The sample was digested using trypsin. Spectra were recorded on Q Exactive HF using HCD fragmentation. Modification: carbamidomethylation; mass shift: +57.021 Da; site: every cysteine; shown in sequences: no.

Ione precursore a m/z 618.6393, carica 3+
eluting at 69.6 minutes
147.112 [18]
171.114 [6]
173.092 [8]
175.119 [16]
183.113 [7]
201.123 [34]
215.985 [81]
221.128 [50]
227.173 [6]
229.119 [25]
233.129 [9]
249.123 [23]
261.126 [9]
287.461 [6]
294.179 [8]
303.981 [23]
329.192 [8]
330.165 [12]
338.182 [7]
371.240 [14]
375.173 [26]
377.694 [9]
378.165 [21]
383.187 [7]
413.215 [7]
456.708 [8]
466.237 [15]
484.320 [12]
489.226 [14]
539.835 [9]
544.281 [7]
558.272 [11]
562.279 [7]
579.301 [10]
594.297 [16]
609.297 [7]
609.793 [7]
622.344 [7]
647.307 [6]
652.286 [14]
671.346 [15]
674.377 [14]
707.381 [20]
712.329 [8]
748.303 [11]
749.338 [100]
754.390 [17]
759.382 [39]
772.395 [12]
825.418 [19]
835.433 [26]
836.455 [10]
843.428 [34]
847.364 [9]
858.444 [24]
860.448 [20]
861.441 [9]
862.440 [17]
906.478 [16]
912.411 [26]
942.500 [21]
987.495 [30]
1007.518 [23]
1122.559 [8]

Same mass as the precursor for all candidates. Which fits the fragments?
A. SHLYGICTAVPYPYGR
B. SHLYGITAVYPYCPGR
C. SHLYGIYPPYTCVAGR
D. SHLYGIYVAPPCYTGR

The answer is SHLYGITAVYPYCPGR, option B.

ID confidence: 98%
Explained peaks:
- y1, 175.12
- y3, 329.19
- b3, 338.18
- y6^2+, 375.17
- b7-18^2+, 377.69
- b8-18^2+, 413.22
- y7^2+, 456.71
- y4, 489.23
- b10-18^2+, 544.28
- b5, 558.27
- y5, 652.29
- b6, 671.35
- y6, 749.34
- b7-18, 754.39
- b7, 772.40
- b8-18, 825.42
- b8, 843.43
- y7, 912.41
- b9, 942.50
Likely interfering peptide: TFEVCDLPVR, charge 2, m/z 618.31; its peaks: b2 249.12, y3 371.24, b3 378.17, y4 484.32, y6 759.38, y7 858.44, y8 987.50